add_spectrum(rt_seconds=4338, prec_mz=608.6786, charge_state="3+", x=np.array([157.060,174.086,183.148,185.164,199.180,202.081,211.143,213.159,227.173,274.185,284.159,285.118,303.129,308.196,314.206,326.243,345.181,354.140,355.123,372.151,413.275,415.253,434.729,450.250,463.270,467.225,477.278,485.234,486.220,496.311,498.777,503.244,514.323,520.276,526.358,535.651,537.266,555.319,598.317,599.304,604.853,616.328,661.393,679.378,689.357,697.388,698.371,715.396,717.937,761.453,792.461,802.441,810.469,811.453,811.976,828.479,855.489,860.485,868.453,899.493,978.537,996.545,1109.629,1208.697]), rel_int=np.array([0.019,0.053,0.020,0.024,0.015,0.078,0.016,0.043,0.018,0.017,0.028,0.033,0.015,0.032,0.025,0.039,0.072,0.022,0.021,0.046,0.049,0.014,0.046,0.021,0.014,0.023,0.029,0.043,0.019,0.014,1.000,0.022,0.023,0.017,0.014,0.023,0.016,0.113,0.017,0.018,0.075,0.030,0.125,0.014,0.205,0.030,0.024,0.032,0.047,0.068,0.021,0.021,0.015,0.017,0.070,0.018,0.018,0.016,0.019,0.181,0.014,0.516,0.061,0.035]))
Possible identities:
  NSTSLIVLPPLPDSSRK: 0.99
Modifications: none; Formula: C80H138N22O26; Theoretical neutral mass: 1823.0153 Da; Mass error: -0.7 ppm; Explained intensity: 91%; Observed mass: 1823.014 Da; Stretches of unproven order: P12-D13, S14-K17
Explained peaks:
mz,ion
477.278,y4
689.357,y6
345.181,y6^2+
802.441,y7
899.493,y8
450.250,y8^2+
996.545,y9
498.777,y9^2+
1109.629,y10
555.319,y10^2+
1208.697,y11
604.853,y11^2+
661.393,y12^2+
717.937,y13^2+
761.453,y14^2+
811.976,y15^2+
855.489,y16^2+
202.081,b2
303.129,b3
503.244,b5
616.328,b6
715.396,b7
828.479,b8
978.537,y9-H2O
285.118,b3-H2O
372.151,b4-H2O
485.234,b5-H2O
486.220,b5-NH3
598.317,b6-H2O
599.304,b6-NH3
697.388,b7-H2O
698.371,b7-NH3
810.469,b8-H2O
811.453,b8-NH3
174.086,a2
183.148,internal LP-CO
185.164,internal IV-CO
199.180,internal LI-CO
211.143,internal LP
213.159,internal IV
227.173,internal LI
308.196,internal LPP
314.206,internal SLI
326.243,internal LIV
413.275,internal SLIV
415.253,internal TSLI
520.276,internal PPLPD

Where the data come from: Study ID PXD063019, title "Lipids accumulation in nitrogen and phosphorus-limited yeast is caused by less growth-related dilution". Species listed for the study: Yarrowia lipolytica and Rhodotorula toruloides. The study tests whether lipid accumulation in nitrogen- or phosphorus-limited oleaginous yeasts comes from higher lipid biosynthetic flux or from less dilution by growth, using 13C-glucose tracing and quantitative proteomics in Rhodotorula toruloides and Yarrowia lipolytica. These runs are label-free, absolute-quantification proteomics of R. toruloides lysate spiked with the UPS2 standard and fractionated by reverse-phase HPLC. Recorded for this sample: strain: IFO0880; material: cells; method: label-free data-dependent acquisition, Orbitrap Fusion Lumos. The protein sample was treated with trypsin for digestion. Acquired with HCD fragmentation.